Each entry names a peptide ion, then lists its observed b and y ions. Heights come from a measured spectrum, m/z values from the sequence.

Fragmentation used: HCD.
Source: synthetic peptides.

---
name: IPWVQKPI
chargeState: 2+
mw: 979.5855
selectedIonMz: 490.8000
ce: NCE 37
masses: [132.10,211.14,229.15,357.25,397.22,425.25,434.26,485.31,496.29,584.38,624.35,752.45,770.46,867.51]
heights: [6,15,100,31,4,2,29,8,3,24,1,3,18,2]
ion: ["y1","b2","y2","y3","b3","b7++","y7++","y4","b4","y5","b5","b6","y6","y7"]

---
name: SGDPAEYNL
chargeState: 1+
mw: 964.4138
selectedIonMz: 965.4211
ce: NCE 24
masses: [246.14,260.09,357.14,409.21,428.18,538.25,557.22,706.34,720.28,821.37,834.33]
heights: [2,1,2,4,8,8,74,56,100,5,41]
ion: ["y2","b3","b4","y3","b5","y4","b6","y6","b7","y7","b8"]

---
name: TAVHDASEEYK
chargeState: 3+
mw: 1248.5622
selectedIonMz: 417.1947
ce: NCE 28
masses: [147.11,173.09,220.11,310.18,489.71,524.25,539.25,568.26,574.76,655.29,726.33,841.36,978.42]
heights: [24,19,7,31,100,13,72,13,81,19,12,40,9]
ion: ["y1","b2","y3++","y2","y8++","b5","y9++","y4","y10++","y5","y6","y7","y8"]

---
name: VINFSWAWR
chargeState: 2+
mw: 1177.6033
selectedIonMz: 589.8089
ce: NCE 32
masses: [175.12,213.16,327.20,618.31,705.35,852.42,966.46]
heights: [30,21,15,16,41,30,100]
ion: ["y1","b2","b3","y4","y5","y6","y7"]

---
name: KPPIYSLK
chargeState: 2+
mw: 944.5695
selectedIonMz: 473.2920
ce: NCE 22
masses: [147.11,226.15,260.20,347.23,360.72,400.24,409.24,436.29,510.29,599.36,623.38,686.39,720.43,799.47,817.48]
heights: [6,12,1,1,5,1,100,1,2,1,1,2,44,9,54]
ion: ["y1","b2","y2","y3","y6++","b7++","y7++","b4","y4","b5","y5","b6","y6","b7","y7"]

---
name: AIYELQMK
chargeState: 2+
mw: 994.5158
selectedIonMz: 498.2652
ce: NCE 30
masses: [147.11,185.13,278.15,348.19,406.20,406.21,462.75,477.23,519.30,648.34,811.40,924.49]
heights: [3,21,9,1,18,18,1,1,28,24,100,1]
ion: ["y1","b2","y2","b3","y6++","y3","y7++","b4","y4","y5","y6","y7"]

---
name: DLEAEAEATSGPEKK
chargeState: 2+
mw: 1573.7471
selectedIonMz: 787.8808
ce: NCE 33
masses: [147.11,229.12,275.21,358.16,429.20,473.75,501.30,509.26,558.24,558.32,573.79,609.30,629.28,645.36,673.83,730.37,746.40,758.32,817.44,946.48,1017.52,1146.56,1217.60,1346.64]
heights: [16,92,17,79,41,4,16,7,16,29,6,27,13,32,28,6,38,11,60,64,100,70,60,28]
ion: ["y1","b2","y2","b3","b4","y9++","y4","y10++","b5","y5","y11++","y12++","b6","y6","y13++","y14++","y7","b7","y8","y9","y10","y11","y12","y13"]

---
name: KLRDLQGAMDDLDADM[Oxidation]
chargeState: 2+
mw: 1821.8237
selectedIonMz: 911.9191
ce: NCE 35
masses: [166.05,242.19,281.08,352.12,398.29,441.76,467.14,507.28,513.31,564.80,580.23,622.31,626.40,678.85,736.36,754.46,771.88,811.48,829.40,882.52,1013.56,1128.58,1243.61,1356.69,1471.72]
heights: [100,2,88,20,11,23,8,8,21,14,3,55,13,6,32,42,3,13,10,29,13,30,51,7,15]
ion: ["y1","b2","y2","y3","b3","b8++","y4","b9++","b4","b10++","y5","b11++","b5","b12++","b13++","b6","b14++","b7","b15++","b8","b9","b10","b11","b12","b13"]

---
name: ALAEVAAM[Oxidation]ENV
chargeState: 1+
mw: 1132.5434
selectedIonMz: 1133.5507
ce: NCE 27
masses: [185.13,232.13,256.17,361.17,385.21,484.28,508.21,555.31,579.24,626.35,650.28,749.35,773.39,878.39,902.43,1016.47]
heights: [9,6,14,23,57,58,47,96,58,100,43,22,60,11,50,23]
ion: ["b2","y2","b3","y3","b4","b5","y4","b6","y5","b7","y6","y7","b8","y8","b9","b10"]

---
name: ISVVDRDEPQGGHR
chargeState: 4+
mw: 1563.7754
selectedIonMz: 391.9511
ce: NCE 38
masses: [156.59,175.12,185.10,201.12,213.61,312.18,326.17,369.20,426.22,526.26,554.28,583.77,633.30,651.33,780.37,895.40]
heights: [9,100,5,14,4,9,10,13,72,28,27,24,89,37,10,6]
ion: ["y2++","y1","y3++","b2","y4++","y2","y6++","y3","y4","y9++","y5","y10++","y11++","y6","y7","y8"]

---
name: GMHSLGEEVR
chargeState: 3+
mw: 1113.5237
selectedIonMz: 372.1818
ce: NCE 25
masses: [137.60,175.12,189.07,202.12,207.08,263.63,266.64,274.19,292.14,295.15,326.13,356.66,395.21,403.23,413.16,421.18,463.74,526.24,529.26,532.27,583.27,589.29,702.38,712.31,789.41,841.35]
heights: [1,33,1,1,2,2,2,67,2,3,10,6,3,100,17,1,6,9,2,26,25,36,1,9,1,2]
ion: ["y2++","y1","b2","y3++","b4++","b5++","y4++","y2","b6++","y5++","b3","b7++","y7++","y3","b4","b8++","y8++","b5","y9++","y4","b6","y5","y6","b7","y7","b8"]

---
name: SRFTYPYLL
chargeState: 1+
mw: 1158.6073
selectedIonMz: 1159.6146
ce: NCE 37
masses: [244.14,245.19,408.25,492.26,505.30,655.32,915.44]
heights: [100,56,19,48,73,44,31]
ion: ["b2","y2","y3","b4","y4","b5","b7"]

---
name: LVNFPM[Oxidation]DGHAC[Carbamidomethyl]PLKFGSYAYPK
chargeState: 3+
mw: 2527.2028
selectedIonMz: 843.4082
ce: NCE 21
masses: [147.11,213.16,244.17,327.20,407.23,474.27,530.78,635.85,715.86,734.84,751.38,785.38,833.39,848.42,872.42,905.93,932.45,979.45,1027.98,1101.51,1143.03,1158.53]
heights: [3,21,14,37,3,19,2,4,4,3,3,5,2,8,4,3,5,3,100,17,6,35]
ion: ["y1","b2","y2","b3","y3","b4","y9++","y11++","y12++","b13++","y13++","y7","b7","y15++","b15++","y16++","y8","y17++","y18++","y19++","b20++","y20++"]

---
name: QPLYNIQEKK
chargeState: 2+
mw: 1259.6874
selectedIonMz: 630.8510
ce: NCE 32
masses: [147.11,226.12,275.21,339.20,404.25,461.75,518.30,532.31,557.80,566.82,616.31,645.39,759.44,922.50,986.49,1035.58,1114.59,1132.64]
heights: [61,7,73,6,26,35,21,32,19,22,3,50,100,64,8,55,5,3]
ion: ["y1","b2","y2","b3","y3","y7++","y8++","y4","b9++","y9++","b5","y5","y6","y7","b8","y8","b9","y9"]